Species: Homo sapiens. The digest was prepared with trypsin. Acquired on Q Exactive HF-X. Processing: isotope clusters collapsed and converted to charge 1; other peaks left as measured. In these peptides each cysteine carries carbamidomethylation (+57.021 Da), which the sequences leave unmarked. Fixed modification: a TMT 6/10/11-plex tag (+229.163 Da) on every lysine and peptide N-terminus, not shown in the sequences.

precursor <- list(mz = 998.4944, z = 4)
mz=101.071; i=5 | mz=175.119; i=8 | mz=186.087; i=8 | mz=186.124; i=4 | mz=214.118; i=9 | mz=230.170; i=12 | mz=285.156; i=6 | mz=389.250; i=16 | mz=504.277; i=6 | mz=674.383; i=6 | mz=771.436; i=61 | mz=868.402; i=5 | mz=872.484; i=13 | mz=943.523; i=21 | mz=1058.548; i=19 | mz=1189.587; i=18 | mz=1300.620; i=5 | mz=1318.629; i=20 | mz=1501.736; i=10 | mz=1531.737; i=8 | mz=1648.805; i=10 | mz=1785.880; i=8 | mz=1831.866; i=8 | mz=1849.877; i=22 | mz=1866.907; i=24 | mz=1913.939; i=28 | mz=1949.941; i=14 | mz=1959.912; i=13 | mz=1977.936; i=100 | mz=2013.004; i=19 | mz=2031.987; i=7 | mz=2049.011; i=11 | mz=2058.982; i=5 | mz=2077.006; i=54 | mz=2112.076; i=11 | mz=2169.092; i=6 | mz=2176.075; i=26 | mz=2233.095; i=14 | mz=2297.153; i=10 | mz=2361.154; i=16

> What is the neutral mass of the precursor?
Neutral mass = 4 × (m/z − 1.00728) = 3989.948 Da.

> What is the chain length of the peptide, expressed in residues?
It contains 31 residues.

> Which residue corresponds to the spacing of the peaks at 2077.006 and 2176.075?
The residue mass of valine (V) is 99.068, which matches the gap of 99.069.

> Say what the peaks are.
y1 = 175.12, y3 = 389.25, y4 = 504.28, y6 = 674.38, y7 = 771.44, y8 = 872.48, y9 = 943.52, y10 = 1058.55, y11 = 1189.59, y12 = 1318.63, y14 = 1531.74, b5 = 868.40, b8 = 1501.74, b9 = 1648.81, b11 = 1849.88, b12 = 1977.94, b13 = 2077.01, b14 = 2176.08, b15 = 2233.10, b16 = 2361.15, y3-H2O++ = 186.12, y12-H2O = 1300.62, b11-CH4SO = 1785.88, b11-H2O = 1831.87, b12-CH4SO = 1913.94, b12-H2O = 1959.91, b13-CH4SO = 2013.00, b13-H2O = 2058.98, b14-CH4SO = 2112.08, b15-CH4SO = 2169.09, b16-CH4SO = 2297.15, a12 = 1949.94, a13 = 2049.01, int(GQ) = 186.09, int(VN) = 214.12, int(VGQ) = 285.16, imm Q = 101.07, cleaved tag = 230.17

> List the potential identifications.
{"NHEEEM(ox)KEFSNQVVGQVNVEMDATPGIDLTR": "confident"}

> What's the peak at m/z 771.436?
The ion observed at m/z 771.436 is y7. It represents the last 7 residues (PGIDLTR), charge 1+.